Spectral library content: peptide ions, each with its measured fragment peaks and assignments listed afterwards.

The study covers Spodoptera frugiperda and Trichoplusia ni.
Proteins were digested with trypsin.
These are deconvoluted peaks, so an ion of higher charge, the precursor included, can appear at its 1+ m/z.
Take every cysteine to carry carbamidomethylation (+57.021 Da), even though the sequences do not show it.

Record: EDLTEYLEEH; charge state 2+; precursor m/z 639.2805
110.072:45 imm. H
120.081:14
136.076:18 imm. Y
156.077:100 y1
175.119:11
181.061:12
185.056:15
187.144:15 int LT-CO
197.129:28 int LT-H2O
199.072:20
201.124:10
213.086:10 int TE-H2O
215.139:37 int LT
217.082:15 a2
225.123:10 int LE-H2O
227.066:31 b2-H2O
230.077:12
231.098:17 int TE
243.134:22 int LE
245.077:50 b2
249.099:15
263.140:20
267.109:36 y2-H2O
285.119:31 y2
312.156:11
372.177:13 int LEE
396.151:22 y3-H2O
414.161:22 y3
423.189:25
441.198:15 b4-H2O
479.261:10
527.247:20 y4
548.261:11
675.384:15
679.300:23
690.310:24 y5
772.437:24
792.385:25
819.349:10 y6
920.398:13 y7
Posterior probability: 99%

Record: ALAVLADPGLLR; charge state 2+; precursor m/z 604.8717
110.071:45
120.081:42
129.102:24
130.086:8
136.076:24
143.118:11 int AV-CO
147.113:14
157.133:26 a2
169.133:15
171.112:7 int AV
173.128:8
175.119:28 y1
180.102:6
183.149:14
185.128:34 b2
185.164:13 int VL-CO
189.123:7
197.128:11
199.180:15 int LL-CO
201.123:7
204.134:6
211.143:10
213.159:7 int VL
215.139:6
227.175:9 int LL
233.165:15
244.165:9
256.165:36 b3
261.159:26
271.172:7
288.203:10 y2
327.239:6 a4
355.235:7 b4
555.361:100 y5
720.404:7
741.427:10 y7
834.451:6
854.512:16 y8
930.538:7
1013.558:8
Posterior probability: 99%

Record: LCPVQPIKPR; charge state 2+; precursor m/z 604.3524
110.072:11
120.081:12
129.102:21
130.087:5
131.118:38
133.043:3 imm. C(cam)
136.076:7
147.113:9
157.134:8
169.134:20 int PV-CO
175.119:13 y1
183.056:4
183.113:4
197.129:14 int PV
201.123:10
207.113:5
215.139:13
228.135:3 int VQ
229.118:4
243.133:8
244.165:3
246.127:9 a2
257.095:11
272.172:9 y2
274.122:18 b2
325.187:18 int PVQ
339.239:3 int PIK
357.159:6 int CPV
360.729:9
400.267:3 y3
610.404:57 y5
690.339:5
721.438:21 y6-NH3
738.462:20 y6
837.532:7 y7
865.381:4
917.558:5 y8-NH3
934.583:100 y8
978.458:3
1094.620:5 y9
Posterior probability: 99%

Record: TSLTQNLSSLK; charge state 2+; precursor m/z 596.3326
110.072:16
116.071:13
120.081:53
129.066:21
129.102:26 y1-H2O
130.086:17 y1-NH3
136.076:19
147.113:30 y1
157.134:22
158.093:17
161.092:37 a2
171.077:60 b2-H2O
173.129:30
175.119:63
189.087:76 b2
201.123:52
203.118:41
215.139:13
217.082:93
229.117:33
230.113:13
251.121:36
284.161:33 b3-H2O
317.193:70
330.166:13
344.148:17
347.229:15 y3
432.220:29
434.263:24 y4
445.193:20
561.262:39
632.300:100
661.389:26 y6
745.384:76
772.421:15 y7-NH3
789.448:18 y7
860.411:78
890.494:48 y8
974.497:20
1003.577:13 y9
Posterior probability: 99%